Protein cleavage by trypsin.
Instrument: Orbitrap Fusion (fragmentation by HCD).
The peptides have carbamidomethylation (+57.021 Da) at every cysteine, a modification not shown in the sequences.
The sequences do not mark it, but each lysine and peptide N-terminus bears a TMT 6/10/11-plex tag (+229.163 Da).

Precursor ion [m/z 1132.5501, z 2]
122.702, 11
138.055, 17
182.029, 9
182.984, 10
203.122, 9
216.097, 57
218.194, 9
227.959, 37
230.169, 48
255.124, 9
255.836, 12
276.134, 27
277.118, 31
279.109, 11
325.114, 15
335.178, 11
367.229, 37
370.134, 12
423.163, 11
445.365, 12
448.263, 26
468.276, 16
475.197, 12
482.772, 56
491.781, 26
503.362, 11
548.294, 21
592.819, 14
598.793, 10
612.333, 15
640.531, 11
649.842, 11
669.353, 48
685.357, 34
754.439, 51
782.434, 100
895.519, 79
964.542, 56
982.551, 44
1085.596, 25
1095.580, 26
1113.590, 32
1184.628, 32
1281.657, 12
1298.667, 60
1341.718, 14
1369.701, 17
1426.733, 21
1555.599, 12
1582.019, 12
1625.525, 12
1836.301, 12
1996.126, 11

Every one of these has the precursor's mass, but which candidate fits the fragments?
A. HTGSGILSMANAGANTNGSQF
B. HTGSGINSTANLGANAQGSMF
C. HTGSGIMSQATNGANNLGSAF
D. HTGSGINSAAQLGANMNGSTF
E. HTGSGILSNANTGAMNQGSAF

A

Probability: 99%
Fragment assignments: 216.097 -> int(NT); 230.169 -> intact tag; 276.134 -> y2-H2O; 277.118 -> y2-NH3; 367.229 -> b1; 468.276 -> b2; 592.819 -> b10(2+); 612.333 -> b4; 649.842 -> b11(2+); 669.353 -> b5; 685.357 -> b12(2+); 754.439 -> a6; 782.434 -> b6; 895.519 -> b7; 964.542 -> b8-H2O; 982.551 -> b8; 1085.596 -> a9; 1095.580 -> b9-H2O; 1113.590 -> b9; 1184.628 -> b10; 1281.657 -> b11-NH3; 1298.667 -> b11; 1341.718 -> a12; 1369.701 -> b12; 1426.733 -> b13